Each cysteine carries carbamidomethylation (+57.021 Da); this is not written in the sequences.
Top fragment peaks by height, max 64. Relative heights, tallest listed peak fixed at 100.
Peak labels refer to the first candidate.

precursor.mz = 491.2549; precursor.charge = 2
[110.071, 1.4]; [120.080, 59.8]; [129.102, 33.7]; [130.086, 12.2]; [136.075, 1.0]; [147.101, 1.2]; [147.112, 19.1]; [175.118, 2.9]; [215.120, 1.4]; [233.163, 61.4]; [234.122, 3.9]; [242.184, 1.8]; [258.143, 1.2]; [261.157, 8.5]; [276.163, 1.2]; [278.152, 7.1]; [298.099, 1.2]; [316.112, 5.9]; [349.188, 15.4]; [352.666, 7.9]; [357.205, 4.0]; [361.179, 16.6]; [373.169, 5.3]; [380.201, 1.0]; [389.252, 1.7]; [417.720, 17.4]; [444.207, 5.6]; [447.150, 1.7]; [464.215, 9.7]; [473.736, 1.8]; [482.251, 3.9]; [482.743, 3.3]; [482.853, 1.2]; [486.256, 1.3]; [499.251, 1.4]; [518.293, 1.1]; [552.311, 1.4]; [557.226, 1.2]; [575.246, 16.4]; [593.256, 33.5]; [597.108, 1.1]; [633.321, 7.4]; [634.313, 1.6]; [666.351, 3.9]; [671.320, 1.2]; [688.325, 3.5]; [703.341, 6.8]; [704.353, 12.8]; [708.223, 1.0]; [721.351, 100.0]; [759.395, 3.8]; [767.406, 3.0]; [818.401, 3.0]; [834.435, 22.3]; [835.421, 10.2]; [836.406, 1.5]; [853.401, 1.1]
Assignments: 147.112 (y_1 +K) | 278.152 (y_2 +M) | 349.188 (y_3 +A) | 464.215 (y_4 +D) | 593.256 (y_5 +E) | 721.351 (y_6 +K) | 361.179 (y_6++) | 834.435 (y_7 +L) | 417.720 (y_7++) | 261.157 (b_2 +FL) | 389.252 (b_3 +K) | 518.293 (b_4 +E) | 633.321 (b_5 +D) | 704.353 (b_6 +A) | 129.102 (y_1-H2O) | 130.086 (y_1-NH3) | 575.246 (y_5-H2O) | 703.341 (y_6-H2O) | 352.666 (y_6-NH3++) | 233.163 (a_2) | 482.251 (precursor-H2O++) | 482.743 (precursor-NH3++) | 242.184 (internal LK) | 258.143 (internal KE) | 298.099 (internal EDA-H2O) | 316.112 (internal EDA) | 373.169 (internal KED) | 444.207 (internal KEDA) | 447.150 (internal EDAM) | 486.256 (internal LKED) | 120.080 (imm. F)
Rank 1: FLKEDAMK [99%]
Mass error: -4.9 ppm
Backbone bonds with an ion: 7 of 7
Neutral mass: 980.495 Da

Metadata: The specimen is from Homo sapiens. Precursors were fragmented using HCD.